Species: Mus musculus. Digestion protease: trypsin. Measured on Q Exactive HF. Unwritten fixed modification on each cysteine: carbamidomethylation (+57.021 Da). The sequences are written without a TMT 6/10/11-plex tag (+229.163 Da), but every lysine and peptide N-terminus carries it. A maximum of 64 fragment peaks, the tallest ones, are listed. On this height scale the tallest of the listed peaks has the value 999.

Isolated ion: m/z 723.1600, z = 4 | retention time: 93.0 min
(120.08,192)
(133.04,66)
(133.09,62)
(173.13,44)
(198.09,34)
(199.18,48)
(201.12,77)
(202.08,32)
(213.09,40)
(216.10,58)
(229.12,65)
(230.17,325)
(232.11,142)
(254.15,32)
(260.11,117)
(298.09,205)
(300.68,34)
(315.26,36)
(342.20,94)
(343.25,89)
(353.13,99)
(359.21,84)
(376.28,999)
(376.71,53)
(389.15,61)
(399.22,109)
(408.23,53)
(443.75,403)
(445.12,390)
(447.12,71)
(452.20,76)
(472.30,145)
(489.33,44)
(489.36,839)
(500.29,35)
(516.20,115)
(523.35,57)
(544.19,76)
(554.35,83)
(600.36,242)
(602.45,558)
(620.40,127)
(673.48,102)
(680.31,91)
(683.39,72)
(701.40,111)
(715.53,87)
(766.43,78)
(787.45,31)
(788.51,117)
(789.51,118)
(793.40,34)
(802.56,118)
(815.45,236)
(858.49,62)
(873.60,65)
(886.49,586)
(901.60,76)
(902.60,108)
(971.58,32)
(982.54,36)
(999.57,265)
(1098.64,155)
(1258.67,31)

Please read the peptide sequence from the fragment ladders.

The 4+ precursor ion, m/z 723.1600, has neutral mass 2888.611 Da.

y series | from C-terminus | start H2O + H+ (19.018):
y1 376.28: +357.26 = K(+229.16)
y2 489.36: +113.08 = L/I
y3 602.45: +113.09 = L/I
y4 715.53: +113.08 = L/I
y5 802.56: +87.03 = S
y6 873.60: +71.04 = A
Subtracting the last y ion from MH+: 2016.02 = an unread stretch

Beginning at a proton (1.007), read the b ions from the N-terminus:
b1 359.21: +358.20 = E with the terminal +229.16
b2 472.30: +113.09 = L/I
b3 600.36: +128.06 = Q
b4 701.40: +101.04 = T
b5 815.45: +114.05 = N
b6 886.49: +71.04 = A
b7 999.57: +113.08 = L/I
b8 1098.64: +99.07 = V
b9 1258.67: +160.03 = C(+57.02)

From b 1258.67, y 873.60 and the neutral mass: 758.36 = an unread stretch

Combined: ELQTNALVC[758.36]ASLLLK. These steps give only the mass of each gap. Mass does not tell L from I, so L stands for either.

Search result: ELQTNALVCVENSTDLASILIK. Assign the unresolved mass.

VENSTDL weighs 758.345, for the gap of 758.36.
Total: 2888.593 Da calculated, 2888.611 Da from the precursor.

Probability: 0.99
Labelled peaks:
* 376.28 = y1
* 489.36 = y2
* 602.45 = y3
* 715.53 = y4
* 802.56 = y5
* 873.60 = y6
* 359.21 = b1
* 472.30 = b2
* 600.36 = b3
* 701.40 = b4
* 815.45 = b5
* 886.49 = b6
* 999.57 = b7
* 1098.64 = b8
* 1258.67 = b9
* 683.39 = b4-H2O
* 982.54 = b7-NH3
* 787.45 = a5
* 858.49 = a6
* 971.58 = a7
* 173.13 = int(SI-CO)
* 198.09 = int(TN-H2O)
* 201.12 = int(SI)
* 202.08 = int(NS)
* 216.10 = int(TN)
* 229.12 = int(VE)
* 232.11 = int(VC-CO)
* 260.11 = int(VC)
* 389.15 = int(CVE)
* 133.04 = immonium C(cam)
* 230.17 = intact tag